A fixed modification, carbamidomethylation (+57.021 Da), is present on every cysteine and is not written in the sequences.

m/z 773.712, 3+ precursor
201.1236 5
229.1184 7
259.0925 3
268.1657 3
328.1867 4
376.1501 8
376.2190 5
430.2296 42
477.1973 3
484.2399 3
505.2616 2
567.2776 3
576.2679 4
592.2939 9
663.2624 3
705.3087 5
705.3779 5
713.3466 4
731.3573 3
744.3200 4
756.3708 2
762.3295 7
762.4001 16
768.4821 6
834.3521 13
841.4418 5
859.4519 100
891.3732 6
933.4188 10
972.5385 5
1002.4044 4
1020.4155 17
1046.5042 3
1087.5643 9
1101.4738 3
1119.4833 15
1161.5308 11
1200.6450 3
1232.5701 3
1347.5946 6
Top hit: N[+0.9840]APYDTVEEVLDIPGLSETQK, probability 98%
PTMs: deamidation on N1 | Elemental formula: C101H159N23O39 | Share of listed intensity explained: 85% | Measured neutral mass: 2318.114 Da | Order not fixed by the main ion series: N1-T6, T19-K21
Labelled peaks:
859.45,y8
430.23,y8^2
1020.42,b9
762.40,y7
1119.48,b10
592.29,y5
1087.56,y10
376.15,PYD internal
762.33,b7
229.12,VE internal
1347.59,b12
891.37,b8
376.22,y3
705.38,y6
972.54,y9
841.44,y8-H2O
201.12,TV internal
705.31,PYDTVE internal
328.19,VLD internal
744.32,b7-H2O
576.27,PYDTV internal
1002.40,b9-H2O
1101.47,b10-H2O
1200.65,y11
1232.57,b11
663.26,b6
259.09,EE internal
477.20,PYDT internal
268.17,IPG internal
484.24,PGLSE internal
505.26,y4

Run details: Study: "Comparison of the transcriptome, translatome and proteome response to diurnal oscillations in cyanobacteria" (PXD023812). The sample material stems from Synechocystis sp. PCC 6803 substr. GT-I. Sample details: strain: PCC 6803 substrain GT-I; material: cells; medium: BG-11; setting: turbidostat photobioreactor, artificial day-night light regime, 7% CO2. Cleavage enzyme: trypsin. MS2 spectra: HCD, acquired on Q Exactive HF.